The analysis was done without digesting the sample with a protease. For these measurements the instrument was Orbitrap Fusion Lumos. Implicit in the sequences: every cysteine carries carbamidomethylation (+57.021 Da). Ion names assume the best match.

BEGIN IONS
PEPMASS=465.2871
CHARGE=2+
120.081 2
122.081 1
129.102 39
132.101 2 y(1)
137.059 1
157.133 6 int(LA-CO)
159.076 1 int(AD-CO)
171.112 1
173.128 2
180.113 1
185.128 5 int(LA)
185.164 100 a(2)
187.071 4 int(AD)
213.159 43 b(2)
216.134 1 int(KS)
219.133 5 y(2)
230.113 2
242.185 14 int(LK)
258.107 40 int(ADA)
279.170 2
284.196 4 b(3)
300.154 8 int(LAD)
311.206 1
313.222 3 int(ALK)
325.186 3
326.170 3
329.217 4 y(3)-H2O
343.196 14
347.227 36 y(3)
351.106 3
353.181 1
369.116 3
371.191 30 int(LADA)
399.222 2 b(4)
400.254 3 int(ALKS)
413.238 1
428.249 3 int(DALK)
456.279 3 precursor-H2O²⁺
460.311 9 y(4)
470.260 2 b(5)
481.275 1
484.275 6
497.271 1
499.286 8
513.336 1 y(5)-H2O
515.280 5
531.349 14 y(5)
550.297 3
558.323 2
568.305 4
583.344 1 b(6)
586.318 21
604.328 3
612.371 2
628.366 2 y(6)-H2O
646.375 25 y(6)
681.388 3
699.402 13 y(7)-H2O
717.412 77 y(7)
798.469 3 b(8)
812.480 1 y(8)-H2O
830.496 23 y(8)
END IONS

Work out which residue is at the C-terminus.
Leucine or isoleucine (L/I).

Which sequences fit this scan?
- VLADALKSI [high]

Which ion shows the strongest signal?
Assignment for m/z 185.164: a(2), i.e. the first 2 residues (VL), charge 1+, minus CO.